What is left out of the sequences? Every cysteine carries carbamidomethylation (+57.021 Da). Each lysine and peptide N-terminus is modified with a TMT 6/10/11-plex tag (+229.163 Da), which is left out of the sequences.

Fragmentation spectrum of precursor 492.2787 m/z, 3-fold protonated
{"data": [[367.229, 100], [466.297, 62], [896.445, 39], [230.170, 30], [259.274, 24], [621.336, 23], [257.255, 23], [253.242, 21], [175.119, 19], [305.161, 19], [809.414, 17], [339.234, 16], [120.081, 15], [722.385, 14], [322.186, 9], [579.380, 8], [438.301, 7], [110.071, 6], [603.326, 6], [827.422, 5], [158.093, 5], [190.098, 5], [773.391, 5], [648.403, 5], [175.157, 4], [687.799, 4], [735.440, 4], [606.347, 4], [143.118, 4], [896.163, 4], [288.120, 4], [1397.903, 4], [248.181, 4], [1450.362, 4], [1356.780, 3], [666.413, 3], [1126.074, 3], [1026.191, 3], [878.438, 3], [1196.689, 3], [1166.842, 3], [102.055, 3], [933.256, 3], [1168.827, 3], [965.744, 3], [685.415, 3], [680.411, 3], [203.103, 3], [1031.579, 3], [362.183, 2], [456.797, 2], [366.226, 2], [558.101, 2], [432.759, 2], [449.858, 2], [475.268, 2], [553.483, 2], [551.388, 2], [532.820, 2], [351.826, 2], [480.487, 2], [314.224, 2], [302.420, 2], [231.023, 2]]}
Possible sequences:
  HVLSSTEGIFR [0.99]
PTMs: only the fixed ones
Chemical formula: C63[13C]4H108N17[15N]O19
Precursor mass error: +0.0 ppm
Matched intensity: 70%
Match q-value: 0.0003
Protein: Beta/gamma crystallin 'Greek key' domain-containing protein (MGAL_10B016810, A0A8B6BM26)
Protein positions: 171-181
Protein's organism: Mytilus galloprovincialis
Measured neutral mass: 1473.814 Da
Stretches of unproven order: E7-I9
Annotated peaks:
ion	m/z
y1+	175.119
y2+	322.186
y5+	621.336
y6+	722.385
y7+	809.414
y8+	896.445
b1+	367.229
b2+	466.297
b3+	579.380
b4+	666.413
y1-NH3+	158.093
y2-NH3+	305.161
y4-NH3+	475.268
y5-H2O+	603.326
y8-H2O+	878.438
b4-H2O+	648.403
b5-H2O+	735.440
a1+	339.234
a2+	438.301
a3+	551.388
TEG internal	288.120
imm E	102.055
imm H	110.071
imm F	120.081
tag ion	230.170

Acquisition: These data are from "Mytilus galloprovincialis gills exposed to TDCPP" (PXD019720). Biological source: Mytilus galloprovincialis. Protease used: trypsin. The experiment used LTQ Orbitrap Elite as its mass spectrometer.